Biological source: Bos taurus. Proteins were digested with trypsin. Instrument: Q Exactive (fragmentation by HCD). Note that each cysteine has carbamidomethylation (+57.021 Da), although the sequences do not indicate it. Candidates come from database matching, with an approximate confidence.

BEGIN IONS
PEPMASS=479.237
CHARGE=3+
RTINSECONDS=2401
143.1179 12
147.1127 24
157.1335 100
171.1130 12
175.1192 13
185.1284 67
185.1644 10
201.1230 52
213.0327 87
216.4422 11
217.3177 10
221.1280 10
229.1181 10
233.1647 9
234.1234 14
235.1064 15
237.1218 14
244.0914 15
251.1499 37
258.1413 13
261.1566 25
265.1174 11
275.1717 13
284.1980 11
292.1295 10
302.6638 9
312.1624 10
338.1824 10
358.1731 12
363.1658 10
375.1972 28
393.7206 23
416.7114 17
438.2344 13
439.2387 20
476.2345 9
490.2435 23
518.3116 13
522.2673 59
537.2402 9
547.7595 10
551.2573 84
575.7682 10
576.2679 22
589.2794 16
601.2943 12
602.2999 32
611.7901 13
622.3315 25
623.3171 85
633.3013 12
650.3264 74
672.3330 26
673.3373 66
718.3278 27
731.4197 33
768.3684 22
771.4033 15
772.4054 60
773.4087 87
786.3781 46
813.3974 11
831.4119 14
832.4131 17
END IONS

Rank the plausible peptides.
{"LHAGN(deam)GVYTFNNK": "highly likely, 90%"}

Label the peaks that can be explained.
147.1127 = y1 | 261.1566 = y2 | 375.1972 = y3 | 522.2673 = y4 | 623.3171 = y5 | 312.1624 = y5^2 | 786.3781 = y6 | 251.1499 = b2 | 551.2573 = b6 | 650.3264 = b7 | 813.3974 = b8 | 358.1731 = y3-NH3 | 768.3684 = y6-H2O | 633.3013 = b7-NH3 | 622.3315 = a7 | 244.0914 = int(AGN(deam)) | 363.1658 = int(TFN)

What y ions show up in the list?
y1, y2, y3, y4, y5 and y6.

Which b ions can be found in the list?
b2, b6, b7 and b8.

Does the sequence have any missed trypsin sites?
There are none.

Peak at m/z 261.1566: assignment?
The ion at m/z 261.1566 is y2, corresponding to the last 2 residues (NK), charge 1+.